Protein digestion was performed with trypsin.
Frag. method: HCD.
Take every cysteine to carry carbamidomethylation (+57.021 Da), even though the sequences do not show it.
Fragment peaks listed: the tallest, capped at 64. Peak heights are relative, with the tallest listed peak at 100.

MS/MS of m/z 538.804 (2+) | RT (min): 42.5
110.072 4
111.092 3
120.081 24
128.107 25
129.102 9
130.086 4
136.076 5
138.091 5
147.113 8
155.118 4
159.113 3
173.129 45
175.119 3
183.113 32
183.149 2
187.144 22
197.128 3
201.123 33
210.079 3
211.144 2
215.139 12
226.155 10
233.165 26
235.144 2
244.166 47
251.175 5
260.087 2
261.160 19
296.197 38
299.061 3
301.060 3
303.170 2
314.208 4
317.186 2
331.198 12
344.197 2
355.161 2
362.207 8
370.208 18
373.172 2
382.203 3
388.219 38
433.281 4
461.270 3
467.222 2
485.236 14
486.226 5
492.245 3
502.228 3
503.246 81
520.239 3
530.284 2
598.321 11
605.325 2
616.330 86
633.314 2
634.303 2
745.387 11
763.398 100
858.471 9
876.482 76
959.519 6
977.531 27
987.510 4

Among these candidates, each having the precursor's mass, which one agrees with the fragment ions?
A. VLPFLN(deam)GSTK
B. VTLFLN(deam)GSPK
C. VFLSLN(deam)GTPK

B, VTLFLN(deam)GSPK. Matched b and y ions per candidate: 2 for A, 12 for B and 3 for C.

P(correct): 99%
Fragment annotation:
y7 763.40
y6 616.33
y5 503.25
y8 876.48
y2 244.17
a2 173.13
b3-H2O 296.20
y4 388.22
b2 201.12
b2-H2O 183.11
y9 977.53
internal LF-CO 233.17
F immonium 120.08
internal TL-CO 187.14
internal LF 261.16
y4-H2O 370.21
y5-H2O 485.24
y3 331.20
internal TL 215.14
y7-H2O 745.39
y6-H2O 598.32
y2-H2O 226.16
y1-H2O 129.10
y8-H2O 858.47
y1 147.11
internal TLF 362.21
y9-H2O 959.52
y1-NH3 130.09
b3 314.21
internal TL-H2O 197.13
y7^2+ 382.20
internal LN(deam)GS 373.17
internal N(deam)GS 260.09
internal TLF-H2O 344.20